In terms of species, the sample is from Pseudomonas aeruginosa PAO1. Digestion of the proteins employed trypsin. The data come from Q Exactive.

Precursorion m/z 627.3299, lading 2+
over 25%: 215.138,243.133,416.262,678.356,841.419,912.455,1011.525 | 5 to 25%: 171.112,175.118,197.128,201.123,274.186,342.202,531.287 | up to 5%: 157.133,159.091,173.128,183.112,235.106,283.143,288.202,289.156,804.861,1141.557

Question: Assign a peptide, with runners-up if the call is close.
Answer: LEVAYFDQLR
Est. probability: 99%

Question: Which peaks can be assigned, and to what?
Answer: 171.112 VA internal; 175.118 y1; 215.138 a2; 235.106 AY internal; 243.133 b2; 288.202 y2; 342.202 b3; 416.262 y3; 531.287 y4; 678.356 y5; 841.419 y6; 912.455 y7; 1011.525 y8

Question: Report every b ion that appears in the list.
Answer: b2 and b3.